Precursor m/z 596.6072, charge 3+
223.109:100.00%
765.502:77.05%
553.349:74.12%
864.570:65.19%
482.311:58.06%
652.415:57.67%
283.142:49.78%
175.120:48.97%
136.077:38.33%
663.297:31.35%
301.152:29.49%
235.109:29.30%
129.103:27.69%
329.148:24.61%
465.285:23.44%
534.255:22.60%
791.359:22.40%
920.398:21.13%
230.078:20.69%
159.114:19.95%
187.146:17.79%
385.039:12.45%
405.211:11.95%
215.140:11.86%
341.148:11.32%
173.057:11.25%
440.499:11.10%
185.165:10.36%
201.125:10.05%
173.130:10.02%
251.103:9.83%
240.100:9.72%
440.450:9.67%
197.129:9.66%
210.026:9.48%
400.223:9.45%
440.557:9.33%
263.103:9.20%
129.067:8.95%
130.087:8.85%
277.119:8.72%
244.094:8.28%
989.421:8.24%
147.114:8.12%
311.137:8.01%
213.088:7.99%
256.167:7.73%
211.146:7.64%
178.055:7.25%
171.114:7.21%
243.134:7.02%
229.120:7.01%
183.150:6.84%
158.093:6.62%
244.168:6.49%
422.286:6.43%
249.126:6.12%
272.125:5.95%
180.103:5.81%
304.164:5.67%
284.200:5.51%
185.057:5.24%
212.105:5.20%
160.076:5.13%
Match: SYIDFEIEQEETER
ID confidence: firm, 99%
Modified residues: none
Monoisotopic mass: 1786.7897 Da
Precursor error: +5.6 ppm
Share of listed intensity explained: 26%
Backbone bonds with an ion: 8 of 13
Taxon: Homo sapiens
Annotated peaks: 175.12 -> y1+, 304.16 -> y2+, 405.21 -> y3+, 534.26 -> y4+, 663.30 -> y5+, 791.36 -> y6+, 920.40 -> y7+, 251.10 -> b2+, 158.09 -> y1-NH3+, 223.11 -> a2+, 136.08 -> Imm-Y

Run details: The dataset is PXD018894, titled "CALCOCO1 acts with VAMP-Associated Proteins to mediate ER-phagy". Material from Homo sapiens was analysed. Sample details: strain: Flp-In T-REx HEK293; material: cell lysate; genotype: stable expression of EGFP-CALCOCO1; treatment: bait: EGFP-CALCOCO1; extract: GFP immunoprecipitate. Peptides were produced with trypsin as the protease. How were the spectra acquired? On Q Exactive, using HCD.